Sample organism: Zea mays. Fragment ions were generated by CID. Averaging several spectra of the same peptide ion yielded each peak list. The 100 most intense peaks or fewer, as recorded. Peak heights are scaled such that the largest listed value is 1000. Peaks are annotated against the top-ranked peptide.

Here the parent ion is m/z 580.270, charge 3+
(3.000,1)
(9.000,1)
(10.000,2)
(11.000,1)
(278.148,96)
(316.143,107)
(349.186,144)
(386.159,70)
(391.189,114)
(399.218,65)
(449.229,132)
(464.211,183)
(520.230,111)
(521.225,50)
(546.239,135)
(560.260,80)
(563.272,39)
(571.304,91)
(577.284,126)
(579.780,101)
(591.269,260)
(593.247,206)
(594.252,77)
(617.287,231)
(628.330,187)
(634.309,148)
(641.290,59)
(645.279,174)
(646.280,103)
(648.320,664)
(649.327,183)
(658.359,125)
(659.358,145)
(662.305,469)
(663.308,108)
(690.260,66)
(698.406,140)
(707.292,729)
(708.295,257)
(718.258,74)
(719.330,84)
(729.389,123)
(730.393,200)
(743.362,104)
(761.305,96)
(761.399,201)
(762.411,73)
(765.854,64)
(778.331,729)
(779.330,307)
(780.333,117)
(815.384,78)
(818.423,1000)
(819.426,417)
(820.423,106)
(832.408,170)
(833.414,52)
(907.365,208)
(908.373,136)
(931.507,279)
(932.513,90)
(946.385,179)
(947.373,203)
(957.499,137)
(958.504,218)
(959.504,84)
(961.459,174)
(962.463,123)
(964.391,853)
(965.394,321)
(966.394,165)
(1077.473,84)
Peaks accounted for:
ion	m/z
y2 +MK	278.15
y3 +A	349.19
y4 +D	464.21
y5 +E	593.25
y6 +N	707.29
y7 +A	778.33
y8 +E	907.37
y9 +G	964.39
y10 +L	1077.47
b3 +YLN	391.19
b4 +E	520.23
b5 +A	591.27
b6 +A	662.31
b8 +LG	832.41
b9 +E	961.46
y6-17	690.26
y7-17	761.31
y9-18	946.39
y9-17	947.37
b6-17	645.28
b8-17	815.38
a5	563.27
a6	634.31
NEAA internal	386.16
b4 M+1	521.23
y5 M+1	594.25
b6-17 M+1	646.28
b6 M+1	663.31
y6 M+1	708.30
y7 M+1	779.33
y7 M+2	780.33
b8 M+1	833.41
y8 M+1	908.37
b9 M+1	962.46
y9 M+1	965.39
y9 M+2	966.39
Candidate sequences: {"YLNEAALGEANEDAMK": "confident"}
Calculated mass: 1737.7880 Da
Bonds covered: 12 of 15
From protein: Ribulose bisphosphate carboxylase/oxygenase activase, chloroplastic (RCA1, Q9ZT00)
Species: Zea mays